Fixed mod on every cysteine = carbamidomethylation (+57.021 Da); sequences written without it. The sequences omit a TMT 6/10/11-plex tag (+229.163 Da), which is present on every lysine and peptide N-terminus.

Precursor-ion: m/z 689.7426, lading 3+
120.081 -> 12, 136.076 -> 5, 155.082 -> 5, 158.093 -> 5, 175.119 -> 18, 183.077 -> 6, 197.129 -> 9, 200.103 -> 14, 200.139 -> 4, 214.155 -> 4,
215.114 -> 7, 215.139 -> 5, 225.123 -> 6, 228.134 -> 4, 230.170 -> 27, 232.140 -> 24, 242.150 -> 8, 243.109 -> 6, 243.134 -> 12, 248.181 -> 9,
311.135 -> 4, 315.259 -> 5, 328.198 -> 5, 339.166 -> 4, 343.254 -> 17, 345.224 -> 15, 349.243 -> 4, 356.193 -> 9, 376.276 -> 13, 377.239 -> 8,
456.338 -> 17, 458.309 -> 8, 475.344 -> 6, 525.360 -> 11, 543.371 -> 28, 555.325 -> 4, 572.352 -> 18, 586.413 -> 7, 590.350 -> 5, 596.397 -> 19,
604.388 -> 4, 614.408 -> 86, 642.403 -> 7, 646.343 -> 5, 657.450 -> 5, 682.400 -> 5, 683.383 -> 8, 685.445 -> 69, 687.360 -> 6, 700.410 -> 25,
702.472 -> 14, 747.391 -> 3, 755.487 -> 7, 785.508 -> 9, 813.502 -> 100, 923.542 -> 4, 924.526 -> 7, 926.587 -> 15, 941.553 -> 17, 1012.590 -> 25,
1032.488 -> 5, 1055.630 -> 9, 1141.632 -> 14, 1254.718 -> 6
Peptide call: no confident match
Neutral mass: 2066.206 Da

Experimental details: Sample details: organism: Eulimnogammarus cyaneus; material: whole body; mixed conditions: heat shock (24.6 °C, 24 h), control 6 °C before and after exposition, pooled reference. Peptides were produced with trypsin as the protease. Instrument used: Q Exactive. These are deconvoluted peaks, so an ion of higher charge, the precursor included, can appear at its 1+ m/z.